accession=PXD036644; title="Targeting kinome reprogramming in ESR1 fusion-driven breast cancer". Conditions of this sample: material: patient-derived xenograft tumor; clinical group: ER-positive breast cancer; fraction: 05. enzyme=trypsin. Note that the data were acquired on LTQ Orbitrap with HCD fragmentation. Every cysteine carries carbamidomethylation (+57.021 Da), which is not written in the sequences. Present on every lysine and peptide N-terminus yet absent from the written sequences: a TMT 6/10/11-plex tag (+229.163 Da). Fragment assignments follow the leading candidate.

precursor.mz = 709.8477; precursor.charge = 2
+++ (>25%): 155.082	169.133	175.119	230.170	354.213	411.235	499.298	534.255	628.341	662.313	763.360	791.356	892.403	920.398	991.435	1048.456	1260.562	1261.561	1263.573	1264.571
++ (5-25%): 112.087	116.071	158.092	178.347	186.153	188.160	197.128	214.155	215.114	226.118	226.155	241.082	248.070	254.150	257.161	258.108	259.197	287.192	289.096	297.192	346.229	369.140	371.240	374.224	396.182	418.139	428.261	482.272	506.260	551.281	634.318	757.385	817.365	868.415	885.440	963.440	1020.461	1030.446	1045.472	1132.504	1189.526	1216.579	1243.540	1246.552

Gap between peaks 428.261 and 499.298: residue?
The spacing comes out at 71.037. That corresponds to alanine (A), residue mass 71.037.

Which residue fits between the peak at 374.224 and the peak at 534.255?
The interval measures 160.031 and matches cysteine (C) with carbamidomethylation, residue mass 160.031.

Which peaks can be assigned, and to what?
imm R-NH3 (112.087); internal-GP (155.082); y(1)-NH3 (158.092); internal-PV-CO (169.133); y(1) (175.119); internal-PV (197.128); internal-AGP (226.118); whole tag (230.170); internal-SC (248.070); internal-GPV (254.150); y(2)-NH3 (257.161); internal-QE (258.108); a(1) (259.197); b(1) (287.192); internal-CQ (289.096); a(2) (346.229); y(3)-NH3 (354.213); y(3) (371.240); b(2) (374.224); y(4)-NH3 (411.235); internal-CQE (418.139); y(4) (428.261); y(5)-NH3 (482.272); y(5) (499.298); a(3) (506.260); b(3) (534.255); y(6) (628.341); a(4) (634.318); b(4) (662.313); y(7) (757.385); a(5) (763.360); b(5) (791.356); y(8)-NH3 (868.415); y(8) (885.440); a(6) (892.403); b(6) (920.398); a(7) (963.440); b(7) (991.435); a(8) (1020.461); b(8)-H2O (1030.446); y(9) (1045.472); b(8) (1048.456); y(10) (1132.504)

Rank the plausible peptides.
GSCQEEAGPVR (confident, 99%)

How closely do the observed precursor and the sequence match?
Calculated m/z 709.8484 implies an error of -1.0 ppm.

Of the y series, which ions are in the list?
y1, y3, y4, y5, y6, y7, y8, y9 and y10.

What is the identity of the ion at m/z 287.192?
m/z 287.192 is labelled b(1), which refers to the first residue (G), charge 1+.

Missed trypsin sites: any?
It has none.